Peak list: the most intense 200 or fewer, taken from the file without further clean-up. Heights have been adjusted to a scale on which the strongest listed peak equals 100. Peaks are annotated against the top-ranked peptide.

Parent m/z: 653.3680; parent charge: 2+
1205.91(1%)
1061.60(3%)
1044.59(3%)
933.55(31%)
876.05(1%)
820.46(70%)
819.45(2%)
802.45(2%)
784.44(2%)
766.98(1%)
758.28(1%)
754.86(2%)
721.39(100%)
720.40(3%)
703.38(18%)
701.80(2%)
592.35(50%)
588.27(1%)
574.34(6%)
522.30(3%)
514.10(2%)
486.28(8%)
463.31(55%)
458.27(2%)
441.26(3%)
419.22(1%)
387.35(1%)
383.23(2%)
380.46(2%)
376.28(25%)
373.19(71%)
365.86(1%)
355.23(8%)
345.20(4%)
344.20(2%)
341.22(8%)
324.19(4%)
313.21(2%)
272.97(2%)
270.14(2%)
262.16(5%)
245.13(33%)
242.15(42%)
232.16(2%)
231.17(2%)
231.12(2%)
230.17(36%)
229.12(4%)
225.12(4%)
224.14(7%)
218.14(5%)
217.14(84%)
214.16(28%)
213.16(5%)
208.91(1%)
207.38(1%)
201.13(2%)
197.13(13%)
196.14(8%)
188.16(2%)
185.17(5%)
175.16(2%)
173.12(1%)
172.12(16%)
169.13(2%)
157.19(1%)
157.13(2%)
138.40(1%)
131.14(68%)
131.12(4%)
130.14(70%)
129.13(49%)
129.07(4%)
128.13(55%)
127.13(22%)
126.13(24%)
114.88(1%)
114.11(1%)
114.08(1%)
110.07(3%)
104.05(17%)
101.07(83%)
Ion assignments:
721.39	y(4)
217.14	a(2)
101.07	Imm-Q
373.19	b(3)
820.46	y(5)
130.14	reporter
131.14	reporter
128.13	reporter
463.31	y(2)
592.35	y(3)
129.13	reporter
242.15	int. LQ
230.17	cleaved tag
245.13	b(2)
933.55	y(6)
214.16	int. LQ-CO
376.28	y(1)
126.13	reporter
127.13	reporter
703.38	y(4)-H2O
104.05	Imm-M
341.22	int. QLV
355.23	int. LQL
486.28	b(4)
574.34	y(3)-H2O
213.16	int. LV
218.14	a(2) isotope
185.17	int. LV-CO
229.12	int. VE
345.20	a(3)
522.30	y(7)-H2O++
1061.60	y(7)
1044.59	y(7)-NH3
802.45	y(5)-H2O
458.27	y(6)-H2O++
231.17	cleaved tag isotope
201.13	int. VE-CO
ID: MLQLVEESK[TMT6plex] (99%)
Mods: a TMT 6/10/11-plex tag on K9
Formula: C54[13C]4H101N12[15N]O18S
Monoisotopic mass: 1304.7213 Da
Mass error: +0.1 ppm
Cleavages seen: 7 of 8
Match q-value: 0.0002
Protein: Synaptosomal-associated protein 25 (Snap25, P60879)
Location: 32-40
Organism: Mus musculus

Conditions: Biological source: Mus musculus. Experimental condition: material: brain myelin; mixed conditions: wild type and FA2H knockout at 6, 13 and 17 months. The protease here was trypsin. For these measurements the instrument was LTQ Orbitrap Velos. Where isotope peaks gave a fragment's charge, it was converted to its singly charged m/z.